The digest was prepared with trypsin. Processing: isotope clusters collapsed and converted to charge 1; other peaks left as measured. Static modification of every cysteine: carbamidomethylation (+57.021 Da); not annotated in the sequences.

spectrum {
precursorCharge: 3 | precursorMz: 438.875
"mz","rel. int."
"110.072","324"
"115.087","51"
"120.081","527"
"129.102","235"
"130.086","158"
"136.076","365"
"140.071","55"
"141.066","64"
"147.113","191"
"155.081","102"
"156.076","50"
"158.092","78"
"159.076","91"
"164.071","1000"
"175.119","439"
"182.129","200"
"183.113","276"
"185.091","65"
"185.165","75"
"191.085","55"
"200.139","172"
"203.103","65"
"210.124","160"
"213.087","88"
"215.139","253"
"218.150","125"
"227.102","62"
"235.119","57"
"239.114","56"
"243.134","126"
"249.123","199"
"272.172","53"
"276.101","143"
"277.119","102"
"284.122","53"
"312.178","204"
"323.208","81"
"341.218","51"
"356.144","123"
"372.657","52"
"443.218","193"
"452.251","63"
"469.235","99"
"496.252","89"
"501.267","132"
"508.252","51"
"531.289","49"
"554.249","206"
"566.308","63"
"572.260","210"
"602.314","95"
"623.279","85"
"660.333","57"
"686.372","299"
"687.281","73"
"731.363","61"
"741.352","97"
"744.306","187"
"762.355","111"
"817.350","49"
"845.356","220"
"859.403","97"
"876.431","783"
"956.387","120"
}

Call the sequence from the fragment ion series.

The precursor, m/z 438.875 with charge state 3+, has neutral mass 1313.603 Da.

Beginning at water plus a proton (19.018), read the y ions from the C-terminus:
y1 175.119: +156.101 = R
y2 312.178: +137.059 = H
y3 443.218: +131.040 = M
y4 572.260: +129.042 = E
y5 687.281: +115.021 = D
y6 744.306: +57.025 = G
y7 845.356: +101.050 = T
Step from the last y ion to MH+: 469.25 = a gap (residues unknown)

That gives [gap 469.25]TGDEMHR; these steps do not settle the rest.

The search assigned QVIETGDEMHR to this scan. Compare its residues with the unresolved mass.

QVIE accounts for the 469.25 gap (calc. 469.254).
Whole peptide: calculated 1313.603 Da, measured 1313.603.

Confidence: confident
Peak identities: 175.119 [y1], 312.178 [y2], 443.218 [y3], 572.260 [y4], 687.281 [y5], 744.306 [y6], 372.657 [y6^2+], 845.356 [y7], 341.218 [b3], 158.092 [y1-NH3], 554.249 [y4-H2O], 956.387 [y8-H2O], 210.124 [b2-H2O], 323.208 [b3-H2O], 452.251 [b4-H2O], 200.139 [a2], 110.072 [Imm-H]